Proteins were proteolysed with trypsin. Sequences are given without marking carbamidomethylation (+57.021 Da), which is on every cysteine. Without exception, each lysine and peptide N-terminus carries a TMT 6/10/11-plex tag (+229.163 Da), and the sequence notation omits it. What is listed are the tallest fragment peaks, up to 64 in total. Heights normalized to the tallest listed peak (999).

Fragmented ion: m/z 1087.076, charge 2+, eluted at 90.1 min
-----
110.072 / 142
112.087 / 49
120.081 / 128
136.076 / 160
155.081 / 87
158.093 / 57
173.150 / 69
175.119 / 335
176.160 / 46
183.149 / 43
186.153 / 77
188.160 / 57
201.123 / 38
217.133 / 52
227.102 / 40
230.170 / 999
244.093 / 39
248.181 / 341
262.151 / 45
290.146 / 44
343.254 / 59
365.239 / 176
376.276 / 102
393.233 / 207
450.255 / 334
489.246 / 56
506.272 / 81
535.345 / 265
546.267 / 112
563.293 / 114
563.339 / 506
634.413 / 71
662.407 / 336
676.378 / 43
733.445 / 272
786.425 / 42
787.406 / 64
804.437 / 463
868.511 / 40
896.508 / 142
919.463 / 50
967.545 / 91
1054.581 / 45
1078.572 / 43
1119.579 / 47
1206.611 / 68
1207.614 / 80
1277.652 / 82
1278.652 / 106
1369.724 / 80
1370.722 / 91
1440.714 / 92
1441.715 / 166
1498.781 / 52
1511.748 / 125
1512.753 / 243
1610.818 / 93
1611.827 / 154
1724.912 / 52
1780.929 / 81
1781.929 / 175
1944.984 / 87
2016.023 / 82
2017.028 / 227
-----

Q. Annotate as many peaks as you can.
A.
ion	m/z
y1	175.12
y2	262.15
y4	506.27
y5	563.29
y6	676.38
y7	804.44
y8	919.46
y10	1119.58
y11	1206.61
y12	1277.65
y13	1440.71
y14	1511.75
y15	1610.82
y17	1780.93
b1	393.23
b2	450.26
b3	563.34
b4	662.41
b5	733.45
b6	896.51
b7	967.55
b8	1054.58
b11	1369.72
y1-NH3	158.09
y4-NH3	489.25
y5-NH3	546.27
y7-H2O	786.43
y7-NH3	787.41
a1	365.24
a3	535.35
a4	634.41
a6	868.51
precursor-NH3++	1078.57
internal-GP	155.08
internal-SL	201.12
internal-DQ	244.09
immonium R-NH3	112.09
immonium F	120.08
immonium Y	136.08
cleaved tag	230.17
y11 isotope	1207.61
y12 isotope	1278.65
b11 isotope	1370.72
y15 isotope	1611.83

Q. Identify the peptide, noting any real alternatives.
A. YGLVAYASSLDQIGPFSR
Posterior probability: 0.99

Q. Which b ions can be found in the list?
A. b1, b2, b3, b4, b5, b6, b7, b8 and b11.